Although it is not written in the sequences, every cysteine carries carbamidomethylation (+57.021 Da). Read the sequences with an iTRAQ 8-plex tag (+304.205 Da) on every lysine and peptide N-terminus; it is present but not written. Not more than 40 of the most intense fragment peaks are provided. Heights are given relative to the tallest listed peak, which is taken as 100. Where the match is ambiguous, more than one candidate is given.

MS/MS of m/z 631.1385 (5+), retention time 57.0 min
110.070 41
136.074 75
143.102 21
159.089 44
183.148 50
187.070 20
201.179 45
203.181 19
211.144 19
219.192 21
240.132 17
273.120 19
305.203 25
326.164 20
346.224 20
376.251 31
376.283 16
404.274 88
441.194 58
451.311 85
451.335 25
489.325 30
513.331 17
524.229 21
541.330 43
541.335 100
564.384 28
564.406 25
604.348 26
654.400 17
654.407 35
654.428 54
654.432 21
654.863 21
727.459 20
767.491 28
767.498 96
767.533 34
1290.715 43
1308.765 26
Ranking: {"VHILPIDDTIEGVTGNLFDAYLK": "90%"}
Mods: only the fixed ones
Elemental formula: C131[13C]14H231N33[15N]2O42
Calculated monoisotopic mass: 3150.7426 Da
Precursor error: -27.4 ppm
Cleavages seen: 10 of 22
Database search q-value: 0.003
Fragment ions:
b2 541.335
b4 767.498
b1 404.274
y1 451.311
immonium Y 136.074
internal PIDD 441.194
b3 654.428
internal LP-CO 183.148
b9-H2O 1290.715
immonium H 110.070
b6 2+ 489.325
b8 2+ 604.348
b9 1308.765
y2 564.406
b9 2+ 654.863
internal PID 326.164
y3 727.459
internal EG 187.070
internal TGN 273.120
internal LP 211.144
a2 513.331
a1 376.283

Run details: The sample was taken from Arachis hypogaea. Recorded for this sample: run type: fraction series; material: shell; extract: high-pH reversed-phase peptide fraction; itraq channels: mixed treatment conditions. Digestion of the proteins employed trypsin. Source instrument: TripleTOF 5600.